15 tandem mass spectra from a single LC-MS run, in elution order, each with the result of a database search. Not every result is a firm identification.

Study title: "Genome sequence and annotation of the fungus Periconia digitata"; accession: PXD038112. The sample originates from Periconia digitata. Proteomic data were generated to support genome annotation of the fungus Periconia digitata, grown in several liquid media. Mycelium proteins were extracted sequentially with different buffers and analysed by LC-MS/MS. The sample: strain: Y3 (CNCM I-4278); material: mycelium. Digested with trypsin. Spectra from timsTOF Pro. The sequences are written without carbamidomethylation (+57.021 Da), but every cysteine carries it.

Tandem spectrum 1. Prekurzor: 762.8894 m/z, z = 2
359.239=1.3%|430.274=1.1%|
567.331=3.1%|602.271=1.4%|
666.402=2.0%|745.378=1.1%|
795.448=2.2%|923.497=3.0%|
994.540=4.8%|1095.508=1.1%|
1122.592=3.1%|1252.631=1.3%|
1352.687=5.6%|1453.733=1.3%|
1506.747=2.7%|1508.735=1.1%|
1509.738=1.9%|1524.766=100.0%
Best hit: not identified

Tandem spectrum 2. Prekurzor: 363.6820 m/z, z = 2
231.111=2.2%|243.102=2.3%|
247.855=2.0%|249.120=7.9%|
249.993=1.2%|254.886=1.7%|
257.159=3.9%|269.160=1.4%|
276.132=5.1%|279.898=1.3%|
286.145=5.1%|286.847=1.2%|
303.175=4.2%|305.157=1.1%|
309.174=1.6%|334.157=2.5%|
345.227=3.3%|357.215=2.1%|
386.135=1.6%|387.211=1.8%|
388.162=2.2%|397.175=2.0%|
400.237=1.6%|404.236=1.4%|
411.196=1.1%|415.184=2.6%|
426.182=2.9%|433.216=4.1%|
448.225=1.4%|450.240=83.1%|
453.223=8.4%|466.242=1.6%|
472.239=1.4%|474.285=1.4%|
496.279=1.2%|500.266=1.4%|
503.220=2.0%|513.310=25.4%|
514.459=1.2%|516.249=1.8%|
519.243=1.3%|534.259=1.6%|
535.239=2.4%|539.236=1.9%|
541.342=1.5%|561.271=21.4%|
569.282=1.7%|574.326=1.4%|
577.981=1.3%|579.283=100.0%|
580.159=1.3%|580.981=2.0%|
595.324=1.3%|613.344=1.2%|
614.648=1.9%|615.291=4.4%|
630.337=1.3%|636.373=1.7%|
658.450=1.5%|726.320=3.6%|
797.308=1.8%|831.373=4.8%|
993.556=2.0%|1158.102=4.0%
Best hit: not identified

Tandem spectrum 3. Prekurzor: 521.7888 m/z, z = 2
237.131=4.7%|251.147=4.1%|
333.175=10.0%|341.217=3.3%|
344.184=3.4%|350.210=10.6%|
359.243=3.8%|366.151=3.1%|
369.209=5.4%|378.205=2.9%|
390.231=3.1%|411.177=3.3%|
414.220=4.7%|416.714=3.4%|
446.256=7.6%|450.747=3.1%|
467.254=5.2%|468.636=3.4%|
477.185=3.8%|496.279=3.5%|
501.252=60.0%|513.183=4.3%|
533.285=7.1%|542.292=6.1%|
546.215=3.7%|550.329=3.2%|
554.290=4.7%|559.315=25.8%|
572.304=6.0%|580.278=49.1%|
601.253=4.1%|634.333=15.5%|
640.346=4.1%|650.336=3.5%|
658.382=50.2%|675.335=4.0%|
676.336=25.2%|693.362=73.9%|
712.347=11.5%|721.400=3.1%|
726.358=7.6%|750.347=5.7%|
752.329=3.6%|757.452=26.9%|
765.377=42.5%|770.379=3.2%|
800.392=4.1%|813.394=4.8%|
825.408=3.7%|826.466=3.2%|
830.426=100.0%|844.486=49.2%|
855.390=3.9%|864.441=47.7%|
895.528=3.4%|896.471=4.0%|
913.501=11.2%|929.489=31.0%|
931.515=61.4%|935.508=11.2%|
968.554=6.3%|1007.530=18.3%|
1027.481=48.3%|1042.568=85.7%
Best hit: LVHLSNGFR, 0.90
Fragment matches:
237.131=4.7% [?]|251.147=4.1% [?]|
333.175=10.0% [?]|341.217=3.3% [?]|
344.184=3.4% [?]|350.210=10.6% [b3]|
359.243=3.8% [?]|366.151=3.1% [?]|
369.209=5.4% [?]|378.205=2.9% [?]|
390.231=3.1% [?]|411.177=3.3% [?]|
414.220=4.7% [?]|416.714=3.4% [?]|
446.256=7.6% [?]|450.747=3.1% [?]|
467.254=5.2% [?]|468.636=3.4% [?]|
477.185=3.8% [?]|496.279=3.5% [?]|
501.252=60.0% [?]|513.183=4.3% [?]|
533.285=7.1% [?]|542.292=6.1% [?]|
546.215=3.7% [?]|550.329=3.2% [b5]|
554.290=4.7% [?]|559.315=25.8% [?]|
572.304=6.0% [?]|580.278=49.1% [y5]|
601.253=4.1% [?]|634.333=15.5% [?]|
640.346=4.1% [?]|650.336=3.5% [?]|
658.382=50.2% [?]|675.335=4.0% [?]|
676.336=25.2% [y6-NH3]|693.362=73.9% [y6]|
712.347=11.5% [?]|721.400=3.1% [b7]|
726.358=7.6% [?]|750.347=5.7% [?]|
752.329=3.6% [?]|757.452=26.9% [?]|
765.377=42.5% [?]|770.379=3.2% [?]|
800.392=4.1% [?]|813.394=4.8% [y7-NH3]|
825.408=3.7% [?]|826.466=3.2% [?]|
830.426=100.0% [y7]|844.486=49.2% [?]|
855.390=3.9% [?]|864.441=47.7% [?]|
895.528=3.4% [?]|896.471=4.0% [?]|
913.501=11.2% [?]|929.489=31.0% [y8]|
931.515=61.4% [?]|935.508=11.2% [?]|
968.554=6.3% [?]|1007.530=18.3% [?]|
1027.481=48.3% [?]|1042.568=85.7% [precursor]

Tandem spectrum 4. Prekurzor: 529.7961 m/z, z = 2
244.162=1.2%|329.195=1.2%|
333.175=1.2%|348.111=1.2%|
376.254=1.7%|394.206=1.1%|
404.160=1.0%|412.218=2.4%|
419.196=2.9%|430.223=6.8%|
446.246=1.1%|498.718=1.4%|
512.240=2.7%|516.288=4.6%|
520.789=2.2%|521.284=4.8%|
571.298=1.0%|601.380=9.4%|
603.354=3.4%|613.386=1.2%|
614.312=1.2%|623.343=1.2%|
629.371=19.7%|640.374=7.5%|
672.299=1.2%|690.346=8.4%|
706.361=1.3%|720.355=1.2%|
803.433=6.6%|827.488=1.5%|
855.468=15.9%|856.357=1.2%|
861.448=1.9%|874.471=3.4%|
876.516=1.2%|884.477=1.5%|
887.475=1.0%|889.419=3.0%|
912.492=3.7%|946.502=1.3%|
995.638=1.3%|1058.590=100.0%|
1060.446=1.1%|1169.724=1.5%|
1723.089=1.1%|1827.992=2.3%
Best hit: RVPYLPEGK, 0.95
Fragment matches:
244.162=1.2% [?]|329.195=1.2% [?]|
333.175=1.2% [y3]|348.111=1.2% [?]|
376.254=1.7% [?]|394.206=1.1% [?]|
404.160=1.0% [?]|412.218=2.4% [y4-H2O]|
419.196=2.9% [?]|430.223=6.8% [y4]|
446.246=1.1% [?]|498.718=1.4% [?]|
512.240=2.7% [?]|516.288=4.6% [b4]|
520.789=2.2% [precursor-H2O 2+]|521.284=4.8% [precursor-NH3 2+]|
571.298=1.0% [?]|601.380=9.4% [a5]|
603.354=3.4% [?]|613.386=1.2% [?]|
614.312=1.2% [?]|623.343=1.2% [?]|
629.371=19.7% [b5]|640.374=7.5% [?]|
672.299=1.2% [?]|690.346=8.4% [?]|
706.361=1.3% [y6]|720.355=1.2% [?]|
803.433=6.6% [y7]|827.488=1.5% [?]|
855.468=15.9% [b7]|856.357=1.2% [?]|
861.448=1.9% [?]|874.471=3.4% [?]|
876.516=1.2% [?]|884.477=1.5% [y8-H2O]|
887.475=1.0% [?]|889.419=3.0% [?]|
912.492=3.7% [b8]|946.502=1.3% [?]|
995.638=1.3% [?]|1058.590=100.0% [precursor]|
1060.446=1.1% [?]|1169.724=1.5% [?]|
1723.089=1.1% [?]|1827.992=2.3% [?]

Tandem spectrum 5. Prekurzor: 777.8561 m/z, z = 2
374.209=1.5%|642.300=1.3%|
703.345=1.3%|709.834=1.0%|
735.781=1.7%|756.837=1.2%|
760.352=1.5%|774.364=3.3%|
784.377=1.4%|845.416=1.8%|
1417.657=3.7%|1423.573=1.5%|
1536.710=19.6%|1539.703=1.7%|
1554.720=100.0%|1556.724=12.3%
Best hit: HPCSGGLSIEDVQR, 0.55
Fragment matches:
374.209=1.5% [?]|642.300=1.3% [?]|
703.345=1.3% [?]|709.834=1.0% [?]|
735.781=1.7% [?]|756.837=1.2% [?]|
760.352=1.5% [?]|774.364=3.3% [?]|
784.377=1.4% [?]|845.416=1.8% [?]|
1417.657=3.7% [y13]|1423.573=1.5% [?]|
1536.710=19.6% [?]|1539.703=1.7% [?]|
1554.720=100.0% [?]|1556.724=12.3% [?]

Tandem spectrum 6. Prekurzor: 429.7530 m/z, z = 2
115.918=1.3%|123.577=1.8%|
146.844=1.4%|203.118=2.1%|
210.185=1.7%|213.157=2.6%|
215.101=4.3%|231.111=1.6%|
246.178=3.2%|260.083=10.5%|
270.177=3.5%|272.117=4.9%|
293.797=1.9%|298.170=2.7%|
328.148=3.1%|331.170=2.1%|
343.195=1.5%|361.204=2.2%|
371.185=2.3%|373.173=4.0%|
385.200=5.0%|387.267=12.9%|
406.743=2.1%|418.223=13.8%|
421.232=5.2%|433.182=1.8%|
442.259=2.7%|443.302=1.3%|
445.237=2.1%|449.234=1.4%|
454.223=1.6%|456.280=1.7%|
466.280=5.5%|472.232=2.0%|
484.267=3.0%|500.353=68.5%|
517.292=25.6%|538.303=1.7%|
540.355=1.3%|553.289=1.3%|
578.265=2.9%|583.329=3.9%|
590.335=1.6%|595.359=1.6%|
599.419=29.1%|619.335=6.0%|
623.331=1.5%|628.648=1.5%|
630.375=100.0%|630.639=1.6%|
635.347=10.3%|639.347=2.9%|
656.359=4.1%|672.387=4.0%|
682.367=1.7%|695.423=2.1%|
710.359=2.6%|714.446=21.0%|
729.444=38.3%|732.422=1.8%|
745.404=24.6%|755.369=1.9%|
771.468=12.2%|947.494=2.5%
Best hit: SGDVLVLR, 0.85
Fragment matches:
115.918=1.3% [?]|123.577=1.8% [?]|
146.844=1.4% [?]|203.118=2.1% [?]|
210.185=1.7% [?]|213.157=2.6% [?]|
215.101=4.3% [?]|231.111=1.6% [?]|
246.178=3.2% [?]|260.083=10.5% [b3]|
270.177=3.5% [?]|272.117=4.9% [?]|
293.797=1.9% [?]|298.170=2.7% [?]|
328.148=3.1% [?]|331.170=2.1% [?]|
343.195=1.5% [?]|361.204=2.2% [?]|
371.185=2.3% [?]|373.173=4.0% [?]|
385.200=5.0% [?]|387.267=12.9% [y3]|
406.743=2.1% [?]|418.223=13.8% [?]|
421.232=5.2% [precursor-NH3 2+]|433.182=1.8% [?]|
442.259=2.7% [?]|443.302=1.3% [?]|
445.237=2.1% [?]|449.234=1.4% [?]|
454.223=1.6% [b5-H2O]|456.280=1.7% [?]|
466.280=5.5% [?]|472.232=2.0% [b5]|
484.267=3.0% [?]|500.353=68.5% [y4]|
517.292=25.6% [?]|538.303=1.7% [?]|
540.355=1.3% [?]|553.289=1.3% [b6-H2O]|
578.265=2.9% [?]|583.329=3.9% [?]|
590.335=1.6% [?]|595.359=1.6% [?]|
599.419=29.1% [y5]|619.335=6.0% [?]|
623.331=1.5% [?]|628.648=1.5% [?]|
630.375=100.0% [?]|630.639=1.6% [?]|
635.347=10.3% [?]|639.347=2.9% [?]|
656.359=4.1% [?]|672.387=4.0% [?]|
682.367=1.7% [?]|695.423=2.1% [?]|
710.359=2.6% [?]|714.446=21.0% [y6]|
729.444=38.3% [?]|732.422=1.8% [?]|
745.404=24.6% [?]|755.369=1.9% [?]|
771.468=12.2% [y7]|947.494=2.5% [?]
Probable second peptide in the scan: MVLVGDVK [z=2] - 246.18 -> y2; 361.20 -> y3; 418.22 -> y4; 517.29 -> y5; 630.38 -> y6; 729.44 -> y7

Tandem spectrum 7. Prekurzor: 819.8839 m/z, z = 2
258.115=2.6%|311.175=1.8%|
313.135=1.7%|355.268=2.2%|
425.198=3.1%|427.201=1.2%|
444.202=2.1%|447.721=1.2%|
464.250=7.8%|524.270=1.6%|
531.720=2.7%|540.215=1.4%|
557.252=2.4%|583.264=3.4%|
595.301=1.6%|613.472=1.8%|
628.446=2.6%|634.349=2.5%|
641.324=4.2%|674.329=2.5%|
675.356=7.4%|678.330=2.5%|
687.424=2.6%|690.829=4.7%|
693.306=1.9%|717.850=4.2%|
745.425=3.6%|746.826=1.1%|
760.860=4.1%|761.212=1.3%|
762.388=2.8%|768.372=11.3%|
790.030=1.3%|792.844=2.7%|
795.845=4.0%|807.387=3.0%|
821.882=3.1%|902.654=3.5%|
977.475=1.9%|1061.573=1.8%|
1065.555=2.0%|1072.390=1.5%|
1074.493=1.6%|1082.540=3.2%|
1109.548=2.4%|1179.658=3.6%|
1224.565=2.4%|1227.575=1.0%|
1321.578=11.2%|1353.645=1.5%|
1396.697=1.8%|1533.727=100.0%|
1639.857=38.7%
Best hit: none found

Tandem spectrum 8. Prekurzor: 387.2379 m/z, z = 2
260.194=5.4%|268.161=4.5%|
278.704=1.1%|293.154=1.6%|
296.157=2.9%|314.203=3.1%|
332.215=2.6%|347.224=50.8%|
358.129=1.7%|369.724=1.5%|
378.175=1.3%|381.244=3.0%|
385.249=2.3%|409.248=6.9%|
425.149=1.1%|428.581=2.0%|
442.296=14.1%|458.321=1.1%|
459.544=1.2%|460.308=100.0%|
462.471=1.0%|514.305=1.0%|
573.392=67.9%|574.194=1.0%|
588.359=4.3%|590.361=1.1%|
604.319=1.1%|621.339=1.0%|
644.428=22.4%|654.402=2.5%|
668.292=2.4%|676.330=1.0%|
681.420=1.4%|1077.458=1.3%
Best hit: EAILSLK, 0.95
Fragment matches:
260.194=5.4% [y2]|268.161=4.5% [?]|
278.704=1.1% [?]|293.154=1.6% [?]|
296.157=2.9% [b3-H2O]|314.203=3.1% [y6-NH3 2+]|
332.215=2.6% [?]|347.224=50.8% [y3]|
358.129=1.7% [?]|369.724=1.5% [?]|
378.175=1.3% [?]|381.244=3.0% [?]|
385.249=2.3% [?]|409.248=6.9% [?]|
425.149=1.1% [?]|428.581=2.0% [?]|
442.296=14.1% [y4-H2O]|458.321=1.1% [?]|
459.544=1.2% [?]|460.308=100.0% [y4]|
462.471=1.0% [?]|514.305=1.0% [?]|
573.392=67.9% [y5]|574.194=1.0% [?]|
588.359=4.3% [?]|590.361=1.1% [?]|
604.319=1.1% [?]|621.339=1.0% [?]|
644.428=22.4% [y6]|654.402=2.5% [?]|
668.292=2.4% [?]|676.330=1.0% [?]|
681.420=1.4% [?]|1077.458=1.3% [?]

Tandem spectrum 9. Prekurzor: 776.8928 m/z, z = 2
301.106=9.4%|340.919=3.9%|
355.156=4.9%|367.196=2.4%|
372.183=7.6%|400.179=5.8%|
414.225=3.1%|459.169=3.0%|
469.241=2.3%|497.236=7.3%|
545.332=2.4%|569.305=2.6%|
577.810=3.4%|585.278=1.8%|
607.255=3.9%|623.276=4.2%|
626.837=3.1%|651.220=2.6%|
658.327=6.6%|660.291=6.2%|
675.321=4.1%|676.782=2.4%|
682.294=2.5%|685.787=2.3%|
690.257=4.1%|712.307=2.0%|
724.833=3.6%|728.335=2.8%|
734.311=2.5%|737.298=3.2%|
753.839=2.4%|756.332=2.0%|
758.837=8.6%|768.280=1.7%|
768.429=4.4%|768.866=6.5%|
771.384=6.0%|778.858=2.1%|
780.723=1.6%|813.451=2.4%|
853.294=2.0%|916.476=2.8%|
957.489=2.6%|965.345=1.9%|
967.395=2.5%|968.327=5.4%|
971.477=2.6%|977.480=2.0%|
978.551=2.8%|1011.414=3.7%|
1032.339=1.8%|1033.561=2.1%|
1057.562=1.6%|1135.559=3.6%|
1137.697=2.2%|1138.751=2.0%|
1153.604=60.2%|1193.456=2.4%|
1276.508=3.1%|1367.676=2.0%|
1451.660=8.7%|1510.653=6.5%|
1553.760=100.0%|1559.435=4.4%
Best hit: GQDVPVSVQQGWPR, 0.60
Fragment matches:
301.106=9.4% [?]|340.919=3.9% [?]|
355.156=4.9% [?]|367.196=2.4% [?]|
372.183=7.6% [a4]|400.179=5.8% [b4]|
414.225=3.1% [?]|459.169=3.0% [?]|
469.241=2.3% [a5]|497.236=7.3% [b5]|
545.332=2.4% [?]|569.305=2.6% [?]|
577.810=3.4% [?]|585.278=1.8% [?]|
607.255=3.9% [?]|623.276=4.2% [?]|
626.837=3.1% [y11 2+]|651.220=2.6% [?]|
658.327=6.6% [?]|660.291=6.2% [?]|
675.321=4.1% [?]|676.782=2.4% [?]|
682.294=2.5% [?]|685.787=2.3% [?]|
690.257=4.1% [?]|712.307=2.0% [?]|
724.833=3.6% [?]|728.335=2.8% [?]|
734.311=2.5% [?]|737.298=3.2% [?]|
753.839=2.4% [?]|756.332=2.0% [?]|
758.837=8.6% [?]|768.280=1.7% [?]|
768.429=4.4% [?]|768.866=6.5% [?]|
771.384=6.0% [y6]|778.858=2.1% [?]|
780.723=1.6% [?]|813.451=2.4% [?]|
853.294=2.0% [?]|916.476=2.8% [?]|
957.489=2.6% [y8]|965.345=1.9% [?]|
967.395=2.5% [?]|968.327=5.4% [?]|
971.477=2.6% [?]|977.480=2.0% [?]|
978.551=2.8% [?]|1011.414=3.7% [?]|
1032.339=1.8% [?]|1033.561=2.1% [?]|
1057.562=1.6% [?]|1135.559=3.6% [?]|
1137.697=2.2% [?]|1138.751=2.0% [?]|
1153.604=60.2% [y10]|1193.456=2.4% [?]|
1276.508=3.1% [?]|1367.676=2.0% [y12]|
1451.660=8.7% [?]|1510.653=6.5% [?]|
1553.760=100.0% [?]|1559.435=4.4% [?]

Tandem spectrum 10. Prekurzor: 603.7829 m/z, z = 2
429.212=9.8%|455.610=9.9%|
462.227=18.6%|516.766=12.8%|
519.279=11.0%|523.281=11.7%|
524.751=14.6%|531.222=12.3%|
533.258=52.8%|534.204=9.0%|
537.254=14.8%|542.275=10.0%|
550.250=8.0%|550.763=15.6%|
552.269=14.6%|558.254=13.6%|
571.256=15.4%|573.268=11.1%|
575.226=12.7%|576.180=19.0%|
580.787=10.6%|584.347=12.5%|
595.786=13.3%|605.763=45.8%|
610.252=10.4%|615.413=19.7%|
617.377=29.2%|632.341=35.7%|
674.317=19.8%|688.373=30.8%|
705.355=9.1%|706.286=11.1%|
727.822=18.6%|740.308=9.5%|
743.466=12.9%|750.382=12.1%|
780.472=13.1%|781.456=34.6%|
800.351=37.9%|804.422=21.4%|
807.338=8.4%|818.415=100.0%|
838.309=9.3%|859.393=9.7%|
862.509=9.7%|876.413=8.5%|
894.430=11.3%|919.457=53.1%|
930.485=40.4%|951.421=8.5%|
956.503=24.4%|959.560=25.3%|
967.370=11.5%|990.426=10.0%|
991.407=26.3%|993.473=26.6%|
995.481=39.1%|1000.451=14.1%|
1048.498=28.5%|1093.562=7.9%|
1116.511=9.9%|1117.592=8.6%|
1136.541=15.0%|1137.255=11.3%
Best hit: ASETWVAWEK, 0.85
Fragment matches:
429.212=9.8% [?]|455.610=9.9% [?]|
462.227=18.6% [y3]|516.766=12.8% [?]|
519.279=11.0% [?]|523.281=11.7% [?]|
524.751=14.6% [y8 2+]|531.222=12.3% [?]|
533.258=52.8% [y4]|534.204=9.0% [?]|
537.254=14.8% [?]|542.275=10.0% [?]|
550.250=8.0% [?]|550.763=15.6% [?]|
552.269=14.6% [?]|558.254=13.6% [?]|
571.256=15.4% [?]|573.268=11.1% [?]|
575.226=12.7% [?]|576.180=19.0% [?]|
580.787=10.6% [?]|584.347=12.5% [?]|
595.786=13.3% [?]|605.763=45.8% [?]|
610.252=10.4% [?]|615.413=19.7% [?]|
617.377=29.2% [?]|632.341=35.7% [y5]|
674.317=19.8% [b6]|688.373=30.8% [?]|
705.355=9.1% [?]|706.286=11.1% [?]|
727.822=18.6% [?]|740.308=9.5% [?]|
743.466=12.9% [?]|750.382=12.1% [?]|
780.472=13.1% [?]|781.456=34.6% [?]|
800.351=37.9% [?]|804.422=21.4% [?]|
807.338=8.4% [?]|818.415=100.0% [y6]|
838.309=9.3% [?]|859.393=9.7% [?]|
862.509=9.7% [?]|876.413=8.5% [?]|
894.430=11.3% [?]|919.457=53.1% [y7]|
930.485=40.4% [?]|951.421=8.5% [?]|
956.503=24.4% [?]|959.560=25.3% [?]|
967.370=11.5% [?]|990.426=10.0% [?]|
991.407=26.3% [?]|993.473=26.6% [?]|
995.481=39.1% [?]|1000.451=14.1% [?]|
1048.498=28.5% [y8]|1093.562=7.9% [?]|
1116.511=9.9% [?]|1117.592=8.6% [?]|
1136.541=15.0% [?]|1137.255=11.3% [?]

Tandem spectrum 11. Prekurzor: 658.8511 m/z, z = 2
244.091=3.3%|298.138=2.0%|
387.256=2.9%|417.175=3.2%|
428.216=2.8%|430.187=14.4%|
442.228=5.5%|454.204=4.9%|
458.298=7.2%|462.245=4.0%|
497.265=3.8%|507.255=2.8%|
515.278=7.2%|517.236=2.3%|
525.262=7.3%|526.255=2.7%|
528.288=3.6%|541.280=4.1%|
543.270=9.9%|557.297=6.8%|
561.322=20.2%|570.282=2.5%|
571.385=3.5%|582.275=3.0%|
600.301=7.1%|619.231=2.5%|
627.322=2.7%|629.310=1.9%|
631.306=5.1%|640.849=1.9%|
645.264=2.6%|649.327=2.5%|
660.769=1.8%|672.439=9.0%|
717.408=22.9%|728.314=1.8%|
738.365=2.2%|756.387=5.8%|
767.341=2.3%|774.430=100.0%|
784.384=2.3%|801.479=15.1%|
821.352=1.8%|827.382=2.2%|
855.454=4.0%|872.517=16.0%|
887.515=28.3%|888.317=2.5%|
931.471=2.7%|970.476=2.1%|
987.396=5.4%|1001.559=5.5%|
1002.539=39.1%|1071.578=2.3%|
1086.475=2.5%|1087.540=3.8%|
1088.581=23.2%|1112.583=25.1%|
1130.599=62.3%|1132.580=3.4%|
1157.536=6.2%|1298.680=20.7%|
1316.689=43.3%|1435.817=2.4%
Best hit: VESEAETLAVLR, 0.90
Fragment matches:
244.091=3.3% [?]|298.138=2.0% [b3-H2O]|
387.256=2.9% [?]|417.175=3.2% [?]|
428.216=2.8% [?]|430.187=14.4% [?]|
442.228=5.5% [?]|454.204=4.9% [?]|
458.298=7.2% [?]|462.245=4.0% [?]|
497.265=3.8% [?]|507.255=2.8% [?]|
515.278=7.2% [?]|517.236=2.3% [?]|
525.262=7.3% [?]|526.255=2.7% [?]|
528.288=3.6% [?]|541.280=4.1% [?]|
543.270=9.9% [?]|557.297=6.8% [?]|
561.322=20.2% [?]|570.282=2.5% [?]|
571.385=3.5% [y5]|582.275=3.0% [?]|
600.301=7.1% [?]|619.231=2.5% [?]|
627.322=2.7% [?]|629.310=1.9% [?]|
631.306=5.1% [?]|640.849=1.9% [?]|
645.264=2.6% [b6]|649.327=2.5% [?]|
660.769=1.8% [?]|672.439=9.0% [y6]|
717.408=22.9% [?]|728.314=1.8% [b7-H2O]|
738.365=2.2% [?]|756.387=5.8% [?]|
767.341=2.3% [?]|774.430=100.0% [?]|
784.384=2.3% [?]|801.479=15.1% [y7]|
821.352=1.8% [?]|827.382=2.2% [?]|
855.454=4.0% [?]|872.517=16.0% [y8]|
887.515=28.3% [?]|888.317=2.5% [?]|
931.471=2.7% [?]|970.476=2.1% [?]|
987.396=5.4% [?]|1001.559=5.5% [y9]|
1002.539=39.1% [?]|1071.578=2.3% [y10-NH3]|
1086.475=2.5% [?]|1087.540=3.8% [?]|
1088.581=23.2% [y10]|1112.583=25.1% [?]|
1130.599=62.3% [?]|1132.580=3.4% [?]|
1157.536=6.2% [?]|1298.680=20.7% [?]|
1316.689=43.3% [?]|1435.817=2.4% [?]

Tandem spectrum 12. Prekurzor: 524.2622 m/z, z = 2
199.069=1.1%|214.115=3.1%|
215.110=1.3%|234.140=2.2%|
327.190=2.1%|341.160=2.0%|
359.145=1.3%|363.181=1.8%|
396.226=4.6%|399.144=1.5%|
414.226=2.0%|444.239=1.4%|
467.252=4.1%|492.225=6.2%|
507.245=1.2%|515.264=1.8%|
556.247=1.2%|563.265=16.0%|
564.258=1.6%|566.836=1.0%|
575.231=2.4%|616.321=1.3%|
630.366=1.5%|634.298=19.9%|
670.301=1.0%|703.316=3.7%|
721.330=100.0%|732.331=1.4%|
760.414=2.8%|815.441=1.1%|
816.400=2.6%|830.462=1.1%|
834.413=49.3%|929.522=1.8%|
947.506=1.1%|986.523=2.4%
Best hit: none found

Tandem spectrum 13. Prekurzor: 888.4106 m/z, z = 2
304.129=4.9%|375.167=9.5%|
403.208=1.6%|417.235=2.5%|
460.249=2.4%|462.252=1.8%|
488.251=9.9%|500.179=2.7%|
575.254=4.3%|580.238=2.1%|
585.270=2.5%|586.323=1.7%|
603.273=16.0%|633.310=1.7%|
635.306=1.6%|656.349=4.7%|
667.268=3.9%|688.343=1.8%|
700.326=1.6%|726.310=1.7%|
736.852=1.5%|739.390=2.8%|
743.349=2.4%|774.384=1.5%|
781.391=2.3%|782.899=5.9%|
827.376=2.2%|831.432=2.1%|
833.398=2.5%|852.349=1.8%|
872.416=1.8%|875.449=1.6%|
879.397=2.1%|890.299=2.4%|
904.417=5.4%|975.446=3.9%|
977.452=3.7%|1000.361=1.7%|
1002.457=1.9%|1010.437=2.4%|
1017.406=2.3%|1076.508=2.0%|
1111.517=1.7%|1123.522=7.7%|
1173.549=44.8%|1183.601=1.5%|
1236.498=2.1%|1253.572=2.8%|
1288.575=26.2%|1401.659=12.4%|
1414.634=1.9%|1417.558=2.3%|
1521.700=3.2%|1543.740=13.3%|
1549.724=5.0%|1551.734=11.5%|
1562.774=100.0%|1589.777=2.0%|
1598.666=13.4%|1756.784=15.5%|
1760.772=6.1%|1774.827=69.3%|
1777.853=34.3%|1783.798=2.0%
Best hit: no confident match

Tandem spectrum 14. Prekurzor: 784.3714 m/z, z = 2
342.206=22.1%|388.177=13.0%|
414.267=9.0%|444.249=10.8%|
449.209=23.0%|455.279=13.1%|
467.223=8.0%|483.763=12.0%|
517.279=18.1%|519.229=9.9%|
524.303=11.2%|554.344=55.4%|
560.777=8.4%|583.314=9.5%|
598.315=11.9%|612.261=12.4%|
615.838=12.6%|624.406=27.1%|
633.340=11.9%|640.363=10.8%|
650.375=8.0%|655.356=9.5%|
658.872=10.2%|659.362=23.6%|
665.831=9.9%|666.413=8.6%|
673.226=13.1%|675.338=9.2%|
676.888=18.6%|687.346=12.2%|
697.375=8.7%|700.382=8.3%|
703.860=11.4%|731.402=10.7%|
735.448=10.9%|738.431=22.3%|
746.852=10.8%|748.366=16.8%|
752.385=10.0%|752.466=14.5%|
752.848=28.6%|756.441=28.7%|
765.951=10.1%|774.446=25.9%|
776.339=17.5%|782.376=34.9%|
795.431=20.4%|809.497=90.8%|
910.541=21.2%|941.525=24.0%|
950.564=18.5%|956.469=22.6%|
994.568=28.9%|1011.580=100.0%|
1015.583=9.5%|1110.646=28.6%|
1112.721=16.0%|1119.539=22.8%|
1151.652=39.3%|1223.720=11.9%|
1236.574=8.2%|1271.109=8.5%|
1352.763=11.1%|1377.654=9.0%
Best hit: DGYIYPDQVWPSK, 0.55
Fragment matches:
342.206=22.1% [?]|388.177=13.0% [?]|
414.267=9.0% [?]|444.249=10.8% [?]|
449.209=23.0% [b4]|455.279=13.1% [?]|
467.223=8.0% [?]|483.763=12.0% [?]|
517.279=18.1% [y4]|519.229=9.9% [?]|
524.303=11.2% [?]|554.344=55.4% [?]|
560.777=8.4% [?]|583.314=9.5% [?]|
598.315=11.9% [?]|612.261=12.4% [b5]|
615.838=12.6% [?]|624.406=27.1% [?]|
633.340=11.9% [?]|640.363=10.8% [?]|
650.375=8.0% [?]|655.356=9.5% [?]|
658.872=10.2% [?]|659.362=23.6% [?]|
665.831=9.9% [?]|666.413=8.6% [?]|
673.226=13.1% [?]|675.338=9.2% [?]|
676.888=18.6% [?]|687.346=12.2% [?]|
697.375=8.7% [?]|700.382=8.3% [?]|
703.860=11.4% [?]|731.402=10.7% [?]|
735.448=10.9% [?]|738.431=22.3% [?]|
746.852=10.8% [?]|748.366=16.8% [?]|
752.385=10.0% [?]|752.466=14.5% [?]|
752.848=28.6% [?]|756.441=28.7% [?]|
765.951=10.1% [?]|774.446=25.9% [?]|
776.339=17.5% [?]|782.376=34.9% [?]|
795.431=20.4% [?]|809.497=90.8% [?]|
910.541=21.2% [?]|941.525=24.0% [?]|
950.564=18.5% [?]|956.469=22.6% [y8]|
994.568=28.9% [?]|1011.580=100.0% [?]|
1015.583=9.5% [?]|1110.646=28.6% [?]|
1112.721=16.0% [?]|1119.539=22.8% [y9]|
1151.652=39.3% [?]|1223.720=11.9% [?]|
1236.574=8.2% [?]|1271.109=8.5% [?]|
1352.763=11.1% [?]|1377.654=9.0% [y11-H2O]

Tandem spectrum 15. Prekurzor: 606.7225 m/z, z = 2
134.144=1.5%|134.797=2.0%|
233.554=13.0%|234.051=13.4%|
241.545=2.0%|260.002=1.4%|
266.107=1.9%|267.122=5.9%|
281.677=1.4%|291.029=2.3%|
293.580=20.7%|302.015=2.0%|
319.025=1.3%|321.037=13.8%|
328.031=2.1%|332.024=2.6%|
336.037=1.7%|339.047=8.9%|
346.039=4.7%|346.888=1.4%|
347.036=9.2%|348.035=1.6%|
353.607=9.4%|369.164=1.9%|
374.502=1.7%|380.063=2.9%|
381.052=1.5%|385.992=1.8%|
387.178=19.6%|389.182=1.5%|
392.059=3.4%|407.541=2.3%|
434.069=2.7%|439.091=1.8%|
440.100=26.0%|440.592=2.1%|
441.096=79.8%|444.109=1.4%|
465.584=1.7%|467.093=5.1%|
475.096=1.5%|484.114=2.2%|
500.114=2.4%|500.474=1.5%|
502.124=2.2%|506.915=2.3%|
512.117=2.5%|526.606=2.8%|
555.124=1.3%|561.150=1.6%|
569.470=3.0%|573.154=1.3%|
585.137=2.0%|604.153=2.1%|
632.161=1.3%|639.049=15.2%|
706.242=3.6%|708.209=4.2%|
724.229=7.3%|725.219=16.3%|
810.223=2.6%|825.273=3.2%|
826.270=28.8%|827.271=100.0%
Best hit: no reliable match